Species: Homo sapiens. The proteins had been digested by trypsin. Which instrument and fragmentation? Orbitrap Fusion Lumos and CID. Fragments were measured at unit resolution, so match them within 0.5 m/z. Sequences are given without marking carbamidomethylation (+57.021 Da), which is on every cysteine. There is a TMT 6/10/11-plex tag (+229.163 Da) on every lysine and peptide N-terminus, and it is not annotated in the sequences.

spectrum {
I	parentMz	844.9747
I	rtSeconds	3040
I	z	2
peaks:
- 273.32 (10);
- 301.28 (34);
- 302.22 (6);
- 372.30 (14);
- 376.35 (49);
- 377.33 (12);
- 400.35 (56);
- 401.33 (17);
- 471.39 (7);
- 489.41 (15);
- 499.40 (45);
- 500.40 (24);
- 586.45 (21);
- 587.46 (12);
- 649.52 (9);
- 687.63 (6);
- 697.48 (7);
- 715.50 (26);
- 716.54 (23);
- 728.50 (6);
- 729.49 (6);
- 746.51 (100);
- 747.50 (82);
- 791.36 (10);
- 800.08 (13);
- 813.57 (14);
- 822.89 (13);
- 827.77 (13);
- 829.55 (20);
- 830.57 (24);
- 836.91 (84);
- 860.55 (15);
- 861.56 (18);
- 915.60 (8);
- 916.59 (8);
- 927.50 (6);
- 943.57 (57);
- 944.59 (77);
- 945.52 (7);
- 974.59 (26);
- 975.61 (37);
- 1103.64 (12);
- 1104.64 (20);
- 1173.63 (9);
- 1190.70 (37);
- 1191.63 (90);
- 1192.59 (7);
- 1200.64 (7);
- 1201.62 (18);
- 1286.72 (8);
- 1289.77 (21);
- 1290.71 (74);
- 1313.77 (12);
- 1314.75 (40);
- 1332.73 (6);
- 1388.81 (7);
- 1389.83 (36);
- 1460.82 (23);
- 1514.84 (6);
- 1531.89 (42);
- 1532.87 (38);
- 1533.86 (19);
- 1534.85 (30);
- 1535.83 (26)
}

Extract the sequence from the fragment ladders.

The precursor ion at m/z 844.9747 carries charge 2+, so its neutral mass is 1687.935 Da.

y fragments, read from the C-terminus, starting with one water and one proton (19.018):
y1 376.35: +357.33 = K(+229.16)
y2 489.41: +113.06 = L/I
y3 649.52: +160.11 = C(+57.02)
y4 746.51: +96.99 = P
y5 860.55: +114.04 = N
y6 974.59: +114.04 = N
y7 1103.64: +129.05 = E
y8 1190.70: +87.06 = S
y9 1289.77: +99.07 = V
y10 1388.81: +99.04 = V
From the final y ion to the whole peptide (MH+): 300.13 = A with the terminal +229.16

In the b series, reading runs from the N-terminus and begins at a proton (1.007):
b1 301.28: +300.27 = A with the terminal +229.16
b2 400.35: +99.07 = V
b3 499.40: +99.05 = V
b4 586.45: +87.05 = S
b5 715.50: +129.05 = E
b6 829.55: +114.05 = N
b7 943.57: +114.02 = N
b9 1200.64: +257.07 = perhaps A + W, or C(+57.02) + P, or E + Q, or R + T (order unknown)
b10 1313.77: +113.13 = L/I
Remaining mass between the last b ion and MH+ - H2O: 357.16 = K(+229.16)

AVVSENNPCIK is the matched peptide, and its calculated mass is 1687.933 Da. These steps cannot tell L from I.

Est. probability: 99%
Marked peaks: [(376.35, "y1+"), (489.41, "y2+"), (649.52, "y3+"), (746.51, "y4+"), (860.55, "y5+"), (974.59, "y6+"), (1103.64, "y7+"), (1190.70, "y8+"), (1289.77, "y9+"), (1388.81, "y10+"), (301.28, "b1+"), (400.35, "b2+"), (499.40, "b3+"), (586.45, "b4+"), (715.50, "b5+"), (829.55, "b6+"), (943.57, "b7+"), (1200.64, "b9+"), (1313.77, "b10+"), (728.50, "y4-H2O+"), (729.49, "y4-NH3+"), (1173.63, "y8-NH3+"), (697.48, "b5-H2O+"), (273.32, "a1+"), (372.30, "a2+"), (687.63, "a5+"), (915.60, "a7+"), (836.91, "precursor-NH3++"), (377.33, "y1+ isotope"), (401.33, "b2+ isotope")]